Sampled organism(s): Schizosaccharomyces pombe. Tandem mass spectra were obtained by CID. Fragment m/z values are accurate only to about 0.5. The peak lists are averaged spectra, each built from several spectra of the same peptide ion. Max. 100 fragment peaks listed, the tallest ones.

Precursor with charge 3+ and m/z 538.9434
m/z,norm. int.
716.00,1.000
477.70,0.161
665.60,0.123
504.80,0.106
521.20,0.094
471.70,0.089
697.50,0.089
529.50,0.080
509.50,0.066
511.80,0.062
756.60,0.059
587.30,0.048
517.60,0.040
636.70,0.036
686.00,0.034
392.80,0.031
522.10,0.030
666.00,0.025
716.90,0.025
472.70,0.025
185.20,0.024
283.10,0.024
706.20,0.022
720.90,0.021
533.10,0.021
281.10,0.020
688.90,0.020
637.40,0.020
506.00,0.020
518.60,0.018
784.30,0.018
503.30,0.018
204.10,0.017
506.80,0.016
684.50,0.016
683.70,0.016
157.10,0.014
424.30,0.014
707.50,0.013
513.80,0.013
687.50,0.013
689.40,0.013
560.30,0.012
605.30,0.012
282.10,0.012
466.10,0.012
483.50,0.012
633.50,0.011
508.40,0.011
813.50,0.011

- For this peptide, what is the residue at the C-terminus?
  Lysine [K].

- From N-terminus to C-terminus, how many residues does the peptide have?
  The peptide has 15 residues.

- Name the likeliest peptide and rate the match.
  AITGVM[Oxidation]IESHLNEGK
Probability: 0.99

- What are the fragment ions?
  b(2) (185.20), y(7)^2+ (392.80), y(13)-18^3+ (471.70), y(13)^3+ (477.70), y(9)-18^2+ (504.80), p-18^3+ (533.10), y(10)^2+ (587.30), y(11)^2+ (636.70), y(12)^2+ (665.60), y(6) or b(13)-18^2+ (697.50), y(13)^2+ (716.00)

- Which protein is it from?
  Putative phospho-2-dehydro-3-deoxyheptonate aldolase (SPAC24H6.10c, Q09755), residues 310 to 324.

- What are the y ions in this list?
  y7, y10, y11, y12 and y13.

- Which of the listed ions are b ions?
  b2.

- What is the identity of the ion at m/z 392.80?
  The peak at m/z 392.80 is assigned to y(7)^2+, which represents the last 7 residues (SHLNEGK), charge 2+.